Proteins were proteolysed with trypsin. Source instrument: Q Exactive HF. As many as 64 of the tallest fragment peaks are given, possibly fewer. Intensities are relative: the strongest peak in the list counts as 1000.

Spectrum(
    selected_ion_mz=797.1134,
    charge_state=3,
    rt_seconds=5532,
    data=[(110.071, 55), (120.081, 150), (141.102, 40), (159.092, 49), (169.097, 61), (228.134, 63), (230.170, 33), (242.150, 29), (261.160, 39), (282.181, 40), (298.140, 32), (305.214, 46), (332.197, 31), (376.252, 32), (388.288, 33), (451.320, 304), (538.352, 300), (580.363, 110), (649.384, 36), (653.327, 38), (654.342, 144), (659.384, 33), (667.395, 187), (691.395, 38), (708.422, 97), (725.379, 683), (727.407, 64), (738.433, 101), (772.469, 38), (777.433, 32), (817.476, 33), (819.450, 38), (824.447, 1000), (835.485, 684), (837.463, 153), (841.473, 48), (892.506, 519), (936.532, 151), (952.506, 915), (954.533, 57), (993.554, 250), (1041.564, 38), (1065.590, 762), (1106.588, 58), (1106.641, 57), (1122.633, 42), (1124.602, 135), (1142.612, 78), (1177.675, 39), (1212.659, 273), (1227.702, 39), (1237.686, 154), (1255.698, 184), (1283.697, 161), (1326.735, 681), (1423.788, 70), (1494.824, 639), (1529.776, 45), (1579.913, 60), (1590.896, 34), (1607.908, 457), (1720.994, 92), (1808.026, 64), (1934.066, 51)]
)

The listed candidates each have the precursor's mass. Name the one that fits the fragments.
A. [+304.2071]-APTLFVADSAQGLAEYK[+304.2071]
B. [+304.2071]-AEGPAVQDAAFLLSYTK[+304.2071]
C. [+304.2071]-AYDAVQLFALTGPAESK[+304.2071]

C: [+304.2071]-AYDAVQLFALTGPAESK[+304.2071]. Per candidate, the matched b and y ions number 2 for A, 3 for B and 17 for C.

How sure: 0.99
Annotated peaks: 824.447: b5, 952.506: b6, 1065.590: b7, 835.485: y5, 725.379: b4, 892.506: y6, 451.320: y1, 538.352: y2, 1212.659: b8, 993.554: y7, 667.395: y3, 1255.698: a9, 1283.697: b9, 120.081: immonium F, 654.342: b3, 738.433: y4, 228.134: int VQ, 169.097: int PA, 1106.641: y8, 305.214: tag ion, 141.102: int PA-CO, 1177.675: y9, 261.160: int LF, 649.384: y3-H2O, 817.476: y5-H2O, 376.252: b1, 298.140: int PAE, 332.197: int LFA, 242.150: int QL